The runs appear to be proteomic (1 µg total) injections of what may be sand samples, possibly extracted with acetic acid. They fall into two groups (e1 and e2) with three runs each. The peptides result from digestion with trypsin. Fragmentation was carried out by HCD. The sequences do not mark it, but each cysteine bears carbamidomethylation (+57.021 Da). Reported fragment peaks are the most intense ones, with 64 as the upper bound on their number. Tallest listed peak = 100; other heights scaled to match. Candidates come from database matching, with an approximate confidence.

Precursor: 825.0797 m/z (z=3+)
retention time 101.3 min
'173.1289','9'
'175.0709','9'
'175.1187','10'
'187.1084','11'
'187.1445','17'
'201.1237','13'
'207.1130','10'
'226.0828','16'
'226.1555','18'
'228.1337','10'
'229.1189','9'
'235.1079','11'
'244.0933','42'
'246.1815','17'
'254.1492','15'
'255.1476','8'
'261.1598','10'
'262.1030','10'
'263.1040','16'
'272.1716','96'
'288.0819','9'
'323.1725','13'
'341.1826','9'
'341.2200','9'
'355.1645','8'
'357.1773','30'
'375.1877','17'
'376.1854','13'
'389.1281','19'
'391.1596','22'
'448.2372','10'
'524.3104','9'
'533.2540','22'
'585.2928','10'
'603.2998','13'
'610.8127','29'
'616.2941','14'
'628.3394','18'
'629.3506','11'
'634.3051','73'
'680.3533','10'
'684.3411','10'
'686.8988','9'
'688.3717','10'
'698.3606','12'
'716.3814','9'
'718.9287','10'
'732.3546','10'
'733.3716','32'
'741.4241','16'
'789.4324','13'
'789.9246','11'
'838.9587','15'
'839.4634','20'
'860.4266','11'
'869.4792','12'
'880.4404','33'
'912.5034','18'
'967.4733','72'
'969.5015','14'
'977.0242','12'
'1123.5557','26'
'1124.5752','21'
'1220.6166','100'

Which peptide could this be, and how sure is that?
SSSILDLFDQFPGVSFVTGDDVK (confident, 99%)

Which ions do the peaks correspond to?
- y2+, 246.1815
- y5+, 533.2540
- y6+, 634.3051
- y7+, 733.3716
- y8+, 880.4404
- y9+, 967.4733
- y11+, 1123.5557
- y12+, 1220.6166
- y12++, 610.8127
- y13++, 684.3411
- b2+, 175.0709
- b3+, 262.1030
- b4+, 375.1877
- b6+, 603.2998
- b7+, 716.3814
- y6-H2O+, 616.2941
- b3-H2O+, 244.0933
- b4-H2O+, 357.1773
- b6-H2O+, 585.2928
- int. SI-CO, 173.1289
- int. VS, 187.1084
- int. SI, 201.1237
- int. SF-CO, 207.1130
- int. LD, 229.1189
- int. SF, 235.1079
- int. PGV, 254.1492
- int. LF, 261.1598
- int. FD, 263.1040
- int. GDD, 288.0819
- int. PGVS, 341.1826
- int. DLF, 376.1854
- int. TGDD, 389.1281
- int. FDQ, 391.1596

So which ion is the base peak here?
Ion y12+ is the peak at m/z 1220.6166: the last 12 residues (PGVSFVTGDDVK), charge 1+.

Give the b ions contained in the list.
b2, b3, b4, b6 and b7.

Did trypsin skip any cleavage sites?
Zero.